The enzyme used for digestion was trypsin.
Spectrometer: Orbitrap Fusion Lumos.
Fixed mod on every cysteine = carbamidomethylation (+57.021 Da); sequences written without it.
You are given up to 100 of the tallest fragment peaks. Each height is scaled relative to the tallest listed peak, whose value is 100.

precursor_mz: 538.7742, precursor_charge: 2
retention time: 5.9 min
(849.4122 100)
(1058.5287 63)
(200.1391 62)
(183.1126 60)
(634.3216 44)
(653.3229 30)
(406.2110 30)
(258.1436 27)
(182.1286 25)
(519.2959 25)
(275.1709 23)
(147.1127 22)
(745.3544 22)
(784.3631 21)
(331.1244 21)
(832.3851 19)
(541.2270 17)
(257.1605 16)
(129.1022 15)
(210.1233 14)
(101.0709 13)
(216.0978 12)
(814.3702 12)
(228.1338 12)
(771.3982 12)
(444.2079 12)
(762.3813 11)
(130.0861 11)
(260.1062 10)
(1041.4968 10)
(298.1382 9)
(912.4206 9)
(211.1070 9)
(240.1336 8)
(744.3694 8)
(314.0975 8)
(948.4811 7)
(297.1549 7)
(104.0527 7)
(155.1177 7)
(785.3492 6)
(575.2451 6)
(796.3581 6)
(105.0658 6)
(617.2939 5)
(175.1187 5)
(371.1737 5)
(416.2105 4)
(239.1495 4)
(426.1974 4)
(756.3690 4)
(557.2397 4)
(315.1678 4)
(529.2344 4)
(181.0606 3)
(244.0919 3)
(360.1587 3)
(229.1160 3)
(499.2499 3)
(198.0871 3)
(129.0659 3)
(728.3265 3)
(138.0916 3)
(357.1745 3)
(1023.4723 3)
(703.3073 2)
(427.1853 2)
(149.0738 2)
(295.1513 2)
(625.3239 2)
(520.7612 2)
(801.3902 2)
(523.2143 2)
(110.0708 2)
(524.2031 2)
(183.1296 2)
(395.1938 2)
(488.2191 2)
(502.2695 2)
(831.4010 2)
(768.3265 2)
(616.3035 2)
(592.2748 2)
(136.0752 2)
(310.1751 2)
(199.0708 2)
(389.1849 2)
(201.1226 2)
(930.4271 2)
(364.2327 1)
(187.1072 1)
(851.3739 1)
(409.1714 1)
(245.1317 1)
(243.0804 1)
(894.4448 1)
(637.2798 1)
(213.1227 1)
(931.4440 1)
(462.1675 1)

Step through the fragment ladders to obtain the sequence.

Converting the precursor at m/z 538.7742 (2+) to neutral mass gives 1075.534 Da.

y ladder from the C-terminus, baseline water + proton = 19.018:
y1 147.1127: +128.0949 = K
y2 275.1709: +128.0582 = Q
y3 406.2110: +131.0401 = M
y4 519.2959: +113.0849 = L/I
y5 634.3216: +115.0257 = D
y6 762.3813: +128.0597 = Q
y7 849.4122: +87.0309 = S
y8 948.4811: +99.0689 = V
From the last y ion to the whole peptide (MH+): 128.06 = Q

Start at 1.007 (a proton) and follow the b series from the N-terminus:
b2 228.1338: +227.1265 = possibly A + R, or L/I + N, or Q + V
b3 315.1678: +87.0340 = S
b? 930.4271: +615.2593 = a gap, not read here
From the last b ion to the whole peptide (MH+, less water): 128.10 = K

Record: peptide QVSQDLMQK, matched; mass 1075.533 Da, calculated. The mass differences alone cannot distinguish L from I.

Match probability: 99%
Peak assignments: a1 = 101.0709 | immonium M = 104.0527 | y1-H2O = 129.1022 | y1-NH3 = 130.0861 | y1 = 147.1127 | int VS = 187.1072 | int SQ-H2O = 198.0871 | a2 = 200.1391 | int DL-CO = 201.1226 | b2-H2O = 210.1233 | b2-NH3 = 211.1070 | int SQ = 216.0978 | b2 = 228.1338 | int DL = 229.1160 | int QD = 244.0919 | int LM = 245.1317 | y2-H2O = 257.1605 | y2-NH3 = 258.1436 | int MQ = 260.1062 | y2 = 275.1709 | b3-H2O = 297.1549 | b3-NH3 = 298.1382 | b3 = 315.1678 | int SQD = 331.1244 | int QDL = 357.1745 | int DLM = 360.1587 | y3-NH3 = 389.1849 | y3 = 406.2110 | b4-NH3 = 426.1974 | int SQDL = 444.2079 | int QDLM = 488.2191 | y4-NH3 = 502.2695 | y4 = 519.2959 | b5-NH3 = 541.2270 | y5-NH3 = 617.2939 | y5 = 634.3216 | b6-H2O = 653.3229 | y6-H2O = 744.3694 | y6-NH3 = 745.3544 | y6 = 762.3813 | b7-H2O = 784.3631 | b7-NH3 = 785.3492 | y7-H2O = 831.4010 | y7-NH3 = 832.3851 | y7 = 849.4122 | b8-H2O = 912.4206 | b8 = 930.4271 | y8 = 948.4811